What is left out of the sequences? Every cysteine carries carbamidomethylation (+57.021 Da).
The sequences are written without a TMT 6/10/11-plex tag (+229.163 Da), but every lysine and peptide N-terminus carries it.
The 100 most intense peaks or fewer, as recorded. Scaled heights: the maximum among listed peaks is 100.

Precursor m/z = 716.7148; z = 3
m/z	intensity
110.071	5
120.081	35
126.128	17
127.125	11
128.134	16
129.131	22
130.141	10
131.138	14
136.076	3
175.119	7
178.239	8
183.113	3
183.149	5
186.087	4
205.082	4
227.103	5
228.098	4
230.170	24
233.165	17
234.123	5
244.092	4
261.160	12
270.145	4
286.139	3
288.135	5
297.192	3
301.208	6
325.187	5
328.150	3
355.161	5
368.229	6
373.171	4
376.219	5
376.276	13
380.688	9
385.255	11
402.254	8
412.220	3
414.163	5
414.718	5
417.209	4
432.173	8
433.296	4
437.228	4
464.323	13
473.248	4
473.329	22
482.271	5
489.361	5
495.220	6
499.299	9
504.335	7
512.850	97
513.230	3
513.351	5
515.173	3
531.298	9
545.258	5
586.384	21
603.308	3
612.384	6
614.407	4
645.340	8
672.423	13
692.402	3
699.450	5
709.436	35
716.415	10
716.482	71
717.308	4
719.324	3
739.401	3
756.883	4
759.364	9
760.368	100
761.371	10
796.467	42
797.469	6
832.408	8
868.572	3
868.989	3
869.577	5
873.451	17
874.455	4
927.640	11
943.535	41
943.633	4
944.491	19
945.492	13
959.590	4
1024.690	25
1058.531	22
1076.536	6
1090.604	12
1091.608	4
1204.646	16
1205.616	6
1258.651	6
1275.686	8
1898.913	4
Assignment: ATENDIANFFSPLNPIR - very strong
Formula: C94[13C]4H151N24[15N]O29
Theoretical neutral mass: 2147.1214 Da
Error: +0.5 ppm
Bonds covered: 15 of 16
From protein: RRM domain-containing protein (HNRNPH3, A0ABI7ZBL6)
Species: Felis catus
Measured neutral mass: 2147.123 Da
Ions assigned:
ion	m/z
b5	760.37
y7	796.47
y8	943.54
y6	709.44
F immonium	120.08
tag ion	230.17
reporter	129.13
b8	1058.53
b7	944.49
reporter	126.13
b6	873.45
reporter	128.13
y10	1204.65
reporter	131.14
b7 13C	945.49
y9	1090.60
reporter	127.13
y3	385.26
b5 13C	761.37
reporter	130.14
y4	499.30
b3	531.30
b4	645.34
y11	1275.69
b2	402.25
y1	175.12
y3-NH3	368.23
b1	301.21
y11-NH3	1258.65
y5	612.38
y7 13C	797.47
y4-NH3	482.27
internal PLN	325.19
internal EN	244.09
y9 13C	1091.61
internal AN	186.09
b6 13C	874.46
internal SPLN	412.22
y6-NH3	692.40

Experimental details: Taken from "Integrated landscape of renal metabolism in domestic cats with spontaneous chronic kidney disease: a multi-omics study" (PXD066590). Species: Felis catus. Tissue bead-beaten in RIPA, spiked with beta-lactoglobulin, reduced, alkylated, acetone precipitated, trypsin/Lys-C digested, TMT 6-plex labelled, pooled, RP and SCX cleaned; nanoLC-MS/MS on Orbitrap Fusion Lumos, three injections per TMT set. Sample conditions: material: kidney medulla. Digestion: trypsin. Acquired on Orbitrap Fusion Lumos.